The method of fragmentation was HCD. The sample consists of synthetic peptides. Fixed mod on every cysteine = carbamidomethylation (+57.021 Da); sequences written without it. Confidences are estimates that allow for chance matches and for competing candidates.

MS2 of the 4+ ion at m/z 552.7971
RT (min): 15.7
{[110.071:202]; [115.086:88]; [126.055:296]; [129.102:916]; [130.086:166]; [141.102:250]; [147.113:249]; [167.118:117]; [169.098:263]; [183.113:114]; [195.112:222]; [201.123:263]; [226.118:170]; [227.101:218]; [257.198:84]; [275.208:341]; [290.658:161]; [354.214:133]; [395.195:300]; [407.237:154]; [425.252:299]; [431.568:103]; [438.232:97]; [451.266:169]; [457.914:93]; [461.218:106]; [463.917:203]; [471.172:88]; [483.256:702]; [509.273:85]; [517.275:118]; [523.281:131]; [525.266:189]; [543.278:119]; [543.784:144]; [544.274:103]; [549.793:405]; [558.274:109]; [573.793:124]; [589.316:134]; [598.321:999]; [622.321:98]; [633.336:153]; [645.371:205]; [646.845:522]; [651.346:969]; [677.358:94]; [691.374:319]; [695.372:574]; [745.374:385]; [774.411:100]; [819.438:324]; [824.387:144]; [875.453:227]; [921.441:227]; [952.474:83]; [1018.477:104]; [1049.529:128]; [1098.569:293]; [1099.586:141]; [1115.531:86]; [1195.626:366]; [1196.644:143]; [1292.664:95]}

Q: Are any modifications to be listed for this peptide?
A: Modifications to report: none.

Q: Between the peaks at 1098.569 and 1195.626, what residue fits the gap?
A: The gap equals 97.057 and corresponds to proline (P), which has a residue mass of 97.053.

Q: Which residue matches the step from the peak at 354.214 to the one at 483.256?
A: The gap comes to 129.042. The residue that fits is glutamate (E), residue mass 129.043.

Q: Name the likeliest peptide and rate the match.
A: GAKPEPAPAPPPPGAKPEEDKK (0.99)

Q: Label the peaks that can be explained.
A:
- 598.321: y11++
- 651.346: b7
- 129.102: y1-H2O
- 483.256: b5
- 695.372: y13++
- 646.845: y12++
- 549.793: y10++
- 745.374: y6
- 1195.626: y11
- 275.208: y2
- 819.438: b9
- 395.195: PEPA internal
- 1098.569: y10
- 169.098: b4-NH3++
- 147.113: y1
- 195.112: PP internal
- 227.101: PE internal
- 463.917: y13+++
- 226.118: PGA internal
- 451.266: PPGAK internal
- 130.086: y1-NH3
- 290.658: b6++
- 633.336: b7-H2O
- 589.316: y11-H2O++
- 354.214: b4
- 517.275: PPPPGA internal
- 167.118: PP-CO internal
- 431.568: y12+++
- 471.172: PEED internal
- 257.198: y2-H2O

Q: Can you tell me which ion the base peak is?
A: The peak at m/z 598.321 comes from y11++, that is, the last 11 residues (PPGAKPEEDKK), charge 2+.

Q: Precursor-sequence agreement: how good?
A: The computed m/z is 552.7969; the error is therefore +0.3 ppm.

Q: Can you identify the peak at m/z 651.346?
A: m/z 651.346: b7, the first 7 residues (GAKPEPA), charge 1+.